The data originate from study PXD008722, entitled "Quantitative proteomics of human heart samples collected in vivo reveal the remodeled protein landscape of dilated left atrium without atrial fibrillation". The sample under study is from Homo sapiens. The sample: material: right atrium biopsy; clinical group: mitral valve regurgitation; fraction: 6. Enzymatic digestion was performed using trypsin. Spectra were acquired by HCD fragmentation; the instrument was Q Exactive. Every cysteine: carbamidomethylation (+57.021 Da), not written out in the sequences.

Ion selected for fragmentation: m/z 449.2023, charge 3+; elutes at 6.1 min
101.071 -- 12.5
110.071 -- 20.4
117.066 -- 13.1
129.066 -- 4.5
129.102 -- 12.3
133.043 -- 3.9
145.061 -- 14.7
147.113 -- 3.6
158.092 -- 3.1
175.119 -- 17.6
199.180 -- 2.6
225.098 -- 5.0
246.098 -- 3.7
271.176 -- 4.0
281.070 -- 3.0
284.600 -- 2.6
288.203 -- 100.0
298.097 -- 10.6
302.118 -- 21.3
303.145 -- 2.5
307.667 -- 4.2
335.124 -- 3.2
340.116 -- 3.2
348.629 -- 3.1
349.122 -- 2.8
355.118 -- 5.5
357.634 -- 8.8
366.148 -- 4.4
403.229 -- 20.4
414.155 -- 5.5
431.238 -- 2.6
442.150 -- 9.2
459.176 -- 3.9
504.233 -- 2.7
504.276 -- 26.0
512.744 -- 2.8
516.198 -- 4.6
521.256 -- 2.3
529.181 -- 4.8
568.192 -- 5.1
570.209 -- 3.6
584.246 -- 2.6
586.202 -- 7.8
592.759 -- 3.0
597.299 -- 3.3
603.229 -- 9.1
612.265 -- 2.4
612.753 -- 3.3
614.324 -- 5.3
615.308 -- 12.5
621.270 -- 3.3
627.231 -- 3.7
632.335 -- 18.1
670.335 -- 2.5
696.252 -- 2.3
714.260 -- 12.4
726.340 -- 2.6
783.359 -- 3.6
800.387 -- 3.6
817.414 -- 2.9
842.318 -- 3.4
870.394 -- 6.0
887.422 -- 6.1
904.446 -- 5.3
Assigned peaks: 175.119 [y1 +R] | 288.203 [y2 +L] | 403.229 [y3 +D] | 504.276 [y4 +T] | 632.335 [y5 +Q] | 817.414 [y7 +GQ] | 904.446 [y8 +S] | 521.256 [y9++ +H] | 145.061 [b2 +SG] | 442.150 [b4 +CH] | 529.181 [b5 +S] | 586.202 [b6 +G] | 714.260 [b7 +Q] | 357.634 [b7++] | 842.318 [b8 +Q] | 158.092 [y1-NH3] | 271.176 [y2-NH3] | 614.324 [y5-H2O] | 615.308 [y5-NH3] | 307.667 [y5-H2O++] | 800.387 [y7-NH3] | 887.422 [y8-NH3] | 512.744 [y9-NH3++] | 592.759 [y10-NH3++] | 621.270 [y11-NH3++] | 568.192 [b6-H2O] | 284.600 [b6-H2O++] | 696.252 [b7-H2O] | 348.629 [b7-H2O++] | 349.122 [b7-NH3++] | 117.066 [a2] | 414.155 [a4] | 225.098 [int HS] | 298.097 [int CH] | 355.118 [int GCH] | 101.071 [immonium Q] | 110.071 [immonium H] | 133.043 [immonium C(cam)]
Plausible peptides:
  SGCHSGQQTDLR - high
Mods: only the fixed ones
Precursor error: +0.7 ppm
Matched intensity: 77%
Backbone bonds with an ion: 10 of 11
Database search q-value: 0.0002
Source protein: E3 ubiquitin-protein ligase SH3RF2 (SH3RF2, Q8TEC5)
Species: Homo sapiens
Neutral mass: 1344.585 Da